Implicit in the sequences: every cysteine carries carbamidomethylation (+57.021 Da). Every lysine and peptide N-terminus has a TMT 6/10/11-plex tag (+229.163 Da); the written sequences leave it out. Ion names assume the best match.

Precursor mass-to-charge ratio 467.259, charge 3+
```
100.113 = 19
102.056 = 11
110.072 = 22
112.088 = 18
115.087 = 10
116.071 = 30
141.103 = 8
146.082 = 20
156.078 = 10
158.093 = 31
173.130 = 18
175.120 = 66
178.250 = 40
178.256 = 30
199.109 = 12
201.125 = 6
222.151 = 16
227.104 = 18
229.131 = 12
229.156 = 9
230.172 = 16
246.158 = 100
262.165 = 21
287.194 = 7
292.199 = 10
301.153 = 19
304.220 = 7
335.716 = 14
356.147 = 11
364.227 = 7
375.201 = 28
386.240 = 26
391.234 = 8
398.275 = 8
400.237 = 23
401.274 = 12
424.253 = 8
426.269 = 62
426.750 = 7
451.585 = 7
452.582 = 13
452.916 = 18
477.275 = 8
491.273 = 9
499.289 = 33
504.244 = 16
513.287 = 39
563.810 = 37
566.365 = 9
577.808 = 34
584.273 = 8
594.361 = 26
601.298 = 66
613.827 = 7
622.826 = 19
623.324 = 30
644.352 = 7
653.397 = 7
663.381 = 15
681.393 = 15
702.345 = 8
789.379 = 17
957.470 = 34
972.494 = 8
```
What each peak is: 102.06 (E immonium), 112.09 (R-NH3 immonium), 158.09 (y1-NH3), 175.12 (y1), 199.11 (int(TP)), 222.15 (b2 2+), 227.10 (int(PE)), 229.13 (y2-NH3), 230.17 (cleaved tag), 246.16 (y2), 262.17 (b3-NH3 2+), 287.19 (b1), 301.15 (y5 2+), 356.15 (int(PEE)), 375.20 (y3), 391.23 (b6-H2O 2+), 400.24 (b6 2+), 426.27 (b2-NH3), 504.24 (y4), 513.29 (b8 2+), 577.81 (b9 2+), 584.27 (y5-NH3), 594.36 (b4-NH3), 601.30 (y5), 681.39 (b5-NH3), 702.35 (y6), 789.38 (y7), 957.47 (y9)
Proposed peptide: GRPASTPEEAR
ID confidence: 99%
Modifications: only the fixed ones; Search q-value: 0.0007; Measured neutral mass: 1398.755 Da

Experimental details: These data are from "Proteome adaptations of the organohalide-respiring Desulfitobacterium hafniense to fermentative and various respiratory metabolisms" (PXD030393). Taxon: Desulfitobacterium hafniense DCB-2. Recorded for this sample: strain: DCB-2; material: cells; extract: OFF-Gel peptide fraction; fraction: 10. Protease for the digest: trypsin. MS/MS on Orbitrap Fusion Lumos, fragmentation by HCD.